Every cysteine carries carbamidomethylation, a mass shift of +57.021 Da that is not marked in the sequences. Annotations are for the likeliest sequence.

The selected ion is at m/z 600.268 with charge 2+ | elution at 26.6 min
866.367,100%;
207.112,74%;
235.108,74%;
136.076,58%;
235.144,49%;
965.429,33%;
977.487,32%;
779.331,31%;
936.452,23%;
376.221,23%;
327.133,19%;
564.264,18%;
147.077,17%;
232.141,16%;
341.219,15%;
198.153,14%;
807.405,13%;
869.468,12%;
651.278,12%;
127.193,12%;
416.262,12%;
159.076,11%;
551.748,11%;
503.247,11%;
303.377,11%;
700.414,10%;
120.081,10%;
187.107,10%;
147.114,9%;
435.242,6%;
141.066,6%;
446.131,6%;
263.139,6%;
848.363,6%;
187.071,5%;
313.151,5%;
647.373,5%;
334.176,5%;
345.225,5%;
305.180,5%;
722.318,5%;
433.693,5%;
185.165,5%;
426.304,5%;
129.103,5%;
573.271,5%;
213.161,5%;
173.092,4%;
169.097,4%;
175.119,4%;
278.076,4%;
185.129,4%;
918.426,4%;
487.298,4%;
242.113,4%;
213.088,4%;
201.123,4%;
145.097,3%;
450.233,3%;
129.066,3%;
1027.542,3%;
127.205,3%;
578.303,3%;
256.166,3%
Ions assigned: 147.11 y1 +K, 305.18 y3 +SA, 376.22 y4 +A, 651.28 y6 +CD, 722.32 y7 +A, 779.33 y8 +G, 866.37 y9 +S, 433.69 y9²⁺, 965.43 y10 +V, 235.11 b2 +SF, 334.18 b3 +V, 129.10 y1-H2O, 201.12 y2-NH3, 848.36 y9-H2O, 207.11 a2, 129.07 int(GA), 141.07 int(AS-H2O), 159.08 int(AS), 169.10 int(VS-H2O), 187.07 int(DA), 187.11 int(VS), 120.08 Imm-F
Putative IDs:
#1 SFVSGACDASAK [strong]
Mods: only the fixed ones
Share of listed intensity explained: 49%
Bond coverage: 8 of 11
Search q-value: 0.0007
Species: Stylophora pistillata
Observed mass: 1198.521 Da

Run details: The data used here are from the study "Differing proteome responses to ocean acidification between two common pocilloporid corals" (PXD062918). The sample was sourced from Stylophora pistillata. Recorded for this sample: material: whole body tissue; treatment: seawater pCO2 ~480 ppm (control); time: 62 days; medium: seawater at 28 C; method: Q Exactive HF, label-free. The digesting enzyme was trypsin. Fragmentation was done with HCD.